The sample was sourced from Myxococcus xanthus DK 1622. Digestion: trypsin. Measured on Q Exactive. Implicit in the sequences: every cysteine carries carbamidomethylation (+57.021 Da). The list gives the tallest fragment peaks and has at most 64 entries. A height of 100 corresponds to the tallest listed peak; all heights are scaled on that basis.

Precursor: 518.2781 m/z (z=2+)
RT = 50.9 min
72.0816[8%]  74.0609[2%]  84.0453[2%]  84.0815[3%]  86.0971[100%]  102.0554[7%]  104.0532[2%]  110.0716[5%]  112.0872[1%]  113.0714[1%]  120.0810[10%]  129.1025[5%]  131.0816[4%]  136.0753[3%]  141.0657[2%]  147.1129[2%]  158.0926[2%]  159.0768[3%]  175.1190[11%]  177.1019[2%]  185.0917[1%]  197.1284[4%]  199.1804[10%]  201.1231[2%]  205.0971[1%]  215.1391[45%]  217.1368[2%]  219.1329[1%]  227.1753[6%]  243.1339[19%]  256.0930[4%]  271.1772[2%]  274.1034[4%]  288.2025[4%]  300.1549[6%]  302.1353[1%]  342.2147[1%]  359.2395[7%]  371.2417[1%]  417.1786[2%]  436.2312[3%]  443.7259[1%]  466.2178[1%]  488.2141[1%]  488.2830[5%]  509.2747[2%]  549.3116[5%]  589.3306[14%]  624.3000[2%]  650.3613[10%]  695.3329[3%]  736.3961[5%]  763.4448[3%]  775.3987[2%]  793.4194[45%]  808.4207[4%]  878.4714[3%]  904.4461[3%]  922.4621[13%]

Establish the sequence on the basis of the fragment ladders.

With a charge of 2+, the precursor at m/z 518.2781 amounts to 1034.542 Da as a neutral molecule.

The y series is read from the C-terminus and starts from water plus a proton (19.018):
y1 175.1190: +156.1012 = R
y2 288.2025: +113.0835 = L/I
y3 359.2395: +71.0370 = A
y4 488.2830: +129.0435 = E
y5 589.3306: +101.0476 = T
y6 736.3961: +147.0655 = F
y7 793.4194: +57.0233 = G
y8 922.4621: +129.0427 = E
From: last y ion; to: whole peptide (MH+); difference: 113.09 = L/I

b series, reading in from the N-terminus, initial value a proton (1.007):
b2 243.1339: +242.1266 = a gap that may be E + L/I, or K + N (this step gives no order)
b3 300.1549: +57.0210 = G

Matched peptide: LEGFTEALR. Calculated mass: 1034.540 Da. The masses do not tell L from I, so that choice is not read from the ladders.

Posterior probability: 99%
Marked peaks:
m/z 74.0609: imm(T)
m/z 84.0453: imm(E-18)
m/z 86.0971: imm(L/I)
m/z 102.0554: imm(E)
m/z 112.0872: imm(R-17)
m/z 120.0810: imm(F)
m/z 158.0926: y1-17
m/z 175.1190: y1
m/z 177.1019: internal-GF-28
m/z 205.0971: internal-GF
m/z 215.1391: a2
m/z 243.1339: b2
m/z 271.1772: y2-17
m/z 288.2025: y2
m/z 300.1549: b3
m/z 302.1353: internal-TEA
m/z 342.2147: y3-17
m/z 359.2395: y3
m/z 488.2830: y4
m/z 509.2747: prec-18^2
m/z 589.3306: y5
m/z 736.3961: y6
m/z 793.4194: y7
m/z 904.4461: y8-18
m/z 922.4621: y8
Probably co-isolated: ASDLTIFNR, 2+, precursor 518.77. Ions: b2 159.0768, b3 274.1034, y3 436.2312, y4 549.3116, y5 650.3613, y6 763.4448, y7 878.4714